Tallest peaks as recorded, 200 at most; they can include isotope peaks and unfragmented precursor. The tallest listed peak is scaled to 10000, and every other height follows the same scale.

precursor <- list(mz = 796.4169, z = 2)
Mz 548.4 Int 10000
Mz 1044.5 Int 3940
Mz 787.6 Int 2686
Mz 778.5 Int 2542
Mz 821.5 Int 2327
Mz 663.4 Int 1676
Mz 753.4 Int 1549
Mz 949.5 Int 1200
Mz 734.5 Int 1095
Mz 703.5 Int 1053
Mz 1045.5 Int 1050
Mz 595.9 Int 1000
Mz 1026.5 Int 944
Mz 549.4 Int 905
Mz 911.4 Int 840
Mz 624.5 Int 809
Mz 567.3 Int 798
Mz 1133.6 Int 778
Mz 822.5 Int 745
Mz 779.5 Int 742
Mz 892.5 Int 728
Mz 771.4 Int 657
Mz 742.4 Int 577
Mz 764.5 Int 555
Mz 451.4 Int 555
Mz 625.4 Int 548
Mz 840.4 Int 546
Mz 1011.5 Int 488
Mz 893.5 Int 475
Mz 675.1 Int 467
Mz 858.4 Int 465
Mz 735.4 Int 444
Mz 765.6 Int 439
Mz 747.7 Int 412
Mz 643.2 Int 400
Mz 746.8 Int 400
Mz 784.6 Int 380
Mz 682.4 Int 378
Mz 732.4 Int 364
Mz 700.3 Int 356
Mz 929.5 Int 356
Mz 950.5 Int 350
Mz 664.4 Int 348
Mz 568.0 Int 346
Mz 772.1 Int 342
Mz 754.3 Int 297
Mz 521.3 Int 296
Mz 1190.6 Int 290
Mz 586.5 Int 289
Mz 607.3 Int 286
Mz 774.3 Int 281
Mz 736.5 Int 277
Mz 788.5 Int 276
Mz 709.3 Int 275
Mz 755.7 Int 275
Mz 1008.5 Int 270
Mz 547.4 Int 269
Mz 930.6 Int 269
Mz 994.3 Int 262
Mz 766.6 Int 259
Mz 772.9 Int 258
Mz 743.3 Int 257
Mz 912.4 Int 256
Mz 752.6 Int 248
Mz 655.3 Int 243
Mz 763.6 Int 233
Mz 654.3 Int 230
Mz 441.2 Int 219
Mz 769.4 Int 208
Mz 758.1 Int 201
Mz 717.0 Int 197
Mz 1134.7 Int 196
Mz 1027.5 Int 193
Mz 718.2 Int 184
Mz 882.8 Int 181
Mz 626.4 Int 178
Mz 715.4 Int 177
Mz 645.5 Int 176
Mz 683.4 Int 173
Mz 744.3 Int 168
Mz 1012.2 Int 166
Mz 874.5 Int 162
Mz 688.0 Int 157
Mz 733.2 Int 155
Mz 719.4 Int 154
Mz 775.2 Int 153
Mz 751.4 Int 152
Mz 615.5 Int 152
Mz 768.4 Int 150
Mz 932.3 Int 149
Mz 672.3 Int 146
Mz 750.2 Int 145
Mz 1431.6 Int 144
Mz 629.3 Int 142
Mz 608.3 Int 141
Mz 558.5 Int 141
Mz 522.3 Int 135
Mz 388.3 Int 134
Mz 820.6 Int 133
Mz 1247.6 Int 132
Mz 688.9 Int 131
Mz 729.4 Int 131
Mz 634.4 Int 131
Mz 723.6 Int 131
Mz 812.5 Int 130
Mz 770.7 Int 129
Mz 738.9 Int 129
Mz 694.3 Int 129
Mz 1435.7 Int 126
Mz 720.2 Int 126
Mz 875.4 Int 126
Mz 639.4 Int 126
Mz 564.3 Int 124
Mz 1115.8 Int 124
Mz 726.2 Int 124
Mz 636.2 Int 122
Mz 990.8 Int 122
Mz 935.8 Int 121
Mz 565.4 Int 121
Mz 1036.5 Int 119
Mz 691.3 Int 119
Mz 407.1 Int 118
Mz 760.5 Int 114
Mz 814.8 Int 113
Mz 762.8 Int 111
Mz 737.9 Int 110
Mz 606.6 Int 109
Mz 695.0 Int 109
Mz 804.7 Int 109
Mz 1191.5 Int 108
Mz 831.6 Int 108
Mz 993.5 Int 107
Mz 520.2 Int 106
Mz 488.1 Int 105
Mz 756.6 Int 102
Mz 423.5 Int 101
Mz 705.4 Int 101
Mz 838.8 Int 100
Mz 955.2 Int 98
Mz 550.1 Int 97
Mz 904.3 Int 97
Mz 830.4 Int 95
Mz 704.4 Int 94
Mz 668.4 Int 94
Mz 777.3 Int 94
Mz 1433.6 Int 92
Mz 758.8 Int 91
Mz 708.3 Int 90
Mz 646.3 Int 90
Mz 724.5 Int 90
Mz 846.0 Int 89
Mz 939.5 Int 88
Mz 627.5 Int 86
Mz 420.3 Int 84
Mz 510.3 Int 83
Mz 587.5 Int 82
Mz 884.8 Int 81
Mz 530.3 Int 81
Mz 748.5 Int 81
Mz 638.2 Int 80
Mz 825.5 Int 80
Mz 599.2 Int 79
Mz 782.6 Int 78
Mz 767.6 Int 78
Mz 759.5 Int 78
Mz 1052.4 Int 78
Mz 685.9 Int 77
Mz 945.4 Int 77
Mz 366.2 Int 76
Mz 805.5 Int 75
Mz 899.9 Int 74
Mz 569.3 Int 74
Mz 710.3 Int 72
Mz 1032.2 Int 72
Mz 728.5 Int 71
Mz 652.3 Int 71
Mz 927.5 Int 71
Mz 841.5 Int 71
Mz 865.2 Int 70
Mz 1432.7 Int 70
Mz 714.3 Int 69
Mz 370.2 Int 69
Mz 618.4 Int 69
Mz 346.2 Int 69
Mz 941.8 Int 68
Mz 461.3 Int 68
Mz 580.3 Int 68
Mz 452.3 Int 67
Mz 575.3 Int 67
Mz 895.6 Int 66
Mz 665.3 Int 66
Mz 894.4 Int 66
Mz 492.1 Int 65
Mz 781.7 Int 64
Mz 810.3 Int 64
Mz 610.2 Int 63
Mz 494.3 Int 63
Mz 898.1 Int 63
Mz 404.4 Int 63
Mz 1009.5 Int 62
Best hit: VSGTGGPSGASADPK(tmtpro)
Reliability: 0.99
Error: +1.2 ppm; Bonds covered: 11 of 14; From protein: Calsyntenin-3 (Clstn3, Q8R553); Organism: Rattus norvegicus; Observed mass: 1590.819 Da
Peak assignments: 441.2 b6-H2O, 451.4 y1, 452.3 y1 iso1, 548.4 y2, 549.4 y2 iso1, 595.9 y10++, 624.5 y11++, 643.2 b8, 663.4 y3, 664.4 y3 iso1, 682.4 b9-H2O, 683.4 b9-H2O iso1, 700.3 b9, 703.5 y13++, 734.5 y4, 735.4 y4 iso1, 753.4 b10-H2O, 754.3 b10-H2O iso1, 771.4 b10, 787.6 p-H2O++, 821.5 y5, 822.5 y5 iso1, 840.4 b11-H2O, 841.5 b11-H2O iso1, 858.4 b11, 892.5 y6, 893.5 y6 iso1, 911.4 b12-H2O, 912.4 b12-H2O iso1, 929.5 b12, 930.6 b12 iso1, 949.5 y7, 950.5 y7 iso1, 1026.5 b13-H2O, 1027.5 b13-H2O iso1, 1044.5 b13, 1045.5 b13 iso1, 1133.6 y9, 1134.7 y9 iso1, 1190.6 y10, 1191.5 y10 iso1

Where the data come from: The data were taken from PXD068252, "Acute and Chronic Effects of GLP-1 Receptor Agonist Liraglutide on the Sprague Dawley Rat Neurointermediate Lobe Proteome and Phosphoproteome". Species: Rattus norvegicus. Protease used: trypsin. Data were collected with CID fragmentation on Orbitrap Fusion Lumos. MS2 resolution: low (0.5 m/z tolerance).